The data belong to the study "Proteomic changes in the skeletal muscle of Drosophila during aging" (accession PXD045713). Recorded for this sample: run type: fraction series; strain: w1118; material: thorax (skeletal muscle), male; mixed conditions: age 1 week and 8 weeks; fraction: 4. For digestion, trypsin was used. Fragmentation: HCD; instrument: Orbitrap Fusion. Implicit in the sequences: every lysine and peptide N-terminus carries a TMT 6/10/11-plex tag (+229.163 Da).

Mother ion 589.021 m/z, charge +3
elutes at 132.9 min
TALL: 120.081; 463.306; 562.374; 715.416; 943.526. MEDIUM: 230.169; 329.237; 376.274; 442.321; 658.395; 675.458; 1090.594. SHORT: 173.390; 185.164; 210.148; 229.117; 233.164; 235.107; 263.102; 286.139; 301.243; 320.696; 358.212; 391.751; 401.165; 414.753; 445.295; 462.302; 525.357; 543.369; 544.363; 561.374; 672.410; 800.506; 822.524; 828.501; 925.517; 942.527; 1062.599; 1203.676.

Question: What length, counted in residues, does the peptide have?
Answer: It has 12 residues.

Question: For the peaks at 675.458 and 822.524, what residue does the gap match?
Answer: The match is phenylalanine (F): gap 147.066, residue mass 147.068.

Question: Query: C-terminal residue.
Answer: Lysine, K.

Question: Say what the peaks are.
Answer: 376.27 [y1]; 463.31 [y2]; 562.37 [y3]; 675.46 [y4]; 822.52 [y5]; 329.24 [b1]; 442.32 [b2]; 543.37 [b3]; 658.40 [b4]; 715.42 [b5]; 828.50 [b6]; 943.53 [b7]; 1090.59 [b8]; 1203.68 [b9]; 445.30 [y2-H2O]; 544.36 [y3-H2O]; 525.36 [b3-H2O]; 925.52 [b7-H2O]; 301.24 [a1]; 800.51 [a6]; 1062.60 [a8]; 229.12 [int. LD]; 235.11 [int. DF-CO]; 263.10 [int. DF]; 286.14 [int. DGL]; 401.17 [int. DGLD]; 120.08 [Imm-F]; 230.17 [intact tag]

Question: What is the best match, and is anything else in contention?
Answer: {"VITDGLDFLVSK": "99%"}